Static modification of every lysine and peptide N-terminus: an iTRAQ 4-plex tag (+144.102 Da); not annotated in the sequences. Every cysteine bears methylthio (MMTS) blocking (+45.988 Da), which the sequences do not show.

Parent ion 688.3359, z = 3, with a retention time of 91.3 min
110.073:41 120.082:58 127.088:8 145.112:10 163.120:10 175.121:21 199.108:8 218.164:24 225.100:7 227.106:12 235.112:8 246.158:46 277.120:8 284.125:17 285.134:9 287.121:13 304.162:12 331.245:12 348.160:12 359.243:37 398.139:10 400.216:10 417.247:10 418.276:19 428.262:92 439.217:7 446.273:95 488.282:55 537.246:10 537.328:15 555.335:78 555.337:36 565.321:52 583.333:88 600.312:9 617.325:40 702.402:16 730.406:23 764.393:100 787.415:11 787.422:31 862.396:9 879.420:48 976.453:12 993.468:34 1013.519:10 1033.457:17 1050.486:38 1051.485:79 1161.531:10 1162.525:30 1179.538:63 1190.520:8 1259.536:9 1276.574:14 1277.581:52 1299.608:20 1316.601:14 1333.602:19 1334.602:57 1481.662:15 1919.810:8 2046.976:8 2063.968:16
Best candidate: TISHFGPEGNDFEALER
How sure: 99%
Also possible: none in contention
Modified residues: only the fixed ones
Precursor mass error: -0.9 ppm
Share of listed intensity explained: 70%
Bond coverage: 16 of 16
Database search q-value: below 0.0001
Precursor neutral mass: 2061.986 Da
Order not fixed by the main ion series: none
Marked peaks:
175.121  y_1
304.162  y_2
417.247  y_3
488.282  y_4
617.325  y_5
764.393  y_6
879.420  y_7
993.468  y_8
1050.486  y_9
1179.538  y_10
1276.574  y_11
1333.602  y_12
246.158  b_1
359.243  b_2
446.273  b_3
583.333  b_4
730.406  b_5
787.422  b_6
1013.519  b_8
1299.608  b_11
400.216  y_3-NH3
862.396  y_7-NH3
1033.457  y_9-NH3
1161.531  y_10-H2O
428.262  b_3-H2O
565.321  b_4-H2O
218.164  a_1
331.245  a_2
418.276  a_3
555.337  a_4
702.402  a_5
225.100  SH internal
277.120  FE internal
284.125  GPE internal
285.134  HF internal
110.073  immonium H
120.082  immonium F

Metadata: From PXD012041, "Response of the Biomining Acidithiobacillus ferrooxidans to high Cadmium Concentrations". The sample was taken from Acidithiobacillus ferrooxidans ATCC 53993. The protease here was trypsin. Acquisition instrument: TripleTOF 5600.